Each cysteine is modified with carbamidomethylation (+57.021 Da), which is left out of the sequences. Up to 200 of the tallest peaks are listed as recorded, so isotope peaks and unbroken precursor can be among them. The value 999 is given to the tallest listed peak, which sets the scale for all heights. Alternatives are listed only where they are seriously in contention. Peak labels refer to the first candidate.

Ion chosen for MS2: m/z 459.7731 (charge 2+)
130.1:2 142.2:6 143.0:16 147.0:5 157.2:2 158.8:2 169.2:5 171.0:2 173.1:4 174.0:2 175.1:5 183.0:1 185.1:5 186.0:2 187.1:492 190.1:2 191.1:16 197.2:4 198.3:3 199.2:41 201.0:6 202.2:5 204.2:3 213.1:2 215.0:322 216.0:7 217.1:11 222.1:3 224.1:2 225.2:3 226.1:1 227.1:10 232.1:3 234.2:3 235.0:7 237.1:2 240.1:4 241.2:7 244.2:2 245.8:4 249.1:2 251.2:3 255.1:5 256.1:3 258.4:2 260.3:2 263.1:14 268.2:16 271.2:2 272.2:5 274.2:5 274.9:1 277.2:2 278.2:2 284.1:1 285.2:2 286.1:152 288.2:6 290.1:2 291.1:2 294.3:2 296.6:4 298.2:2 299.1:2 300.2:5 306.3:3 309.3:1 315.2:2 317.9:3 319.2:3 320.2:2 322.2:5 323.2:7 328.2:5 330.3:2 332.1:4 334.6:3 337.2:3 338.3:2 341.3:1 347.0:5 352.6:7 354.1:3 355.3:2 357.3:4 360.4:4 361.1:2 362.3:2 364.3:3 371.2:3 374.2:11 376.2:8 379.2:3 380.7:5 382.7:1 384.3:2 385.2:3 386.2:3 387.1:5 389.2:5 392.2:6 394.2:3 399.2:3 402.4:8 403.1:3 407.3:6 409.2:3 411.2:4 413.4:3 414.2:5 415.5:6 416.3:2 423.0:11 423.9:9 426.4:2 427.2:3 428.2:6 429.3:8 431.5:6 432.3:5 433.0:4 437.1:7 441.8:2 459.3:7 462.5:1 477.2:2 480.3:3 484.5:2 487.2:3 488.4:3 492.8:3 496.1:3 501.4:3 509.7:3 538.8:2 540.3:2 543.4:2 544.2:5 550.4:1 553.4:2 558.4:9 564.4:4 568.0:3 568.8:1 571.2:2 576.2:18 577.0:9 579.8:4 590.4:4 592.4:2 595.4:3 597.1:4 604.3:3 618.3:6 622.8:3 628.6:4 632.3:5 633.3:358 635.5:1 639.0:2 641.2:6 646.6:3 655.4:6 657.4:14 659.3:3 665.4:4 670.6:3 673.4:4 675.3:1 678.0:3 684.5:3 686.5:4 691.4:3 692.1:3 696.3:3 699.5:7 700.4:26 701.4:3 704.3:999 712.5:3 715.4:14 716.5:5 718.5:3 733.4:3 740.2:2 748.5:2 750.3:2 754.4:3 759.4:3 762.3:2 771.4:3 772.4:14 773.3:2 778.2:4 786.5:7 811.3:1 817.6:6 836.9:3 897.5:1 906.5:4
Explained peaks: 633.3 y5, 704.3 y6, 215.0 b2, 286.1 b3, 187.1 a2
Candidates:
1) TLAPEFIK 0.98
Theoretical neutral mass: 917.5222 Da
Precursor mass error: +10.3 ppm
Matched intensity: 73%
Backbone bonds with an ion: 2 of 7
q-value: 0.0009
Order not shown by the fragments: T1-L2, P4-K8

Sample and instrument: Sample species: Leishmania donovani. Conditions of this sample: strain: HU3; material: promastigote cells; time: mid-logarithmic growth phase; medium: RPMI with 10% fetal bovine serum and hemin. Digestion enzyme: trypsin. The experiment used LTQ Orbitrap Velos as its mass spectrometer. Fragment tolerance: 0.5 m/z.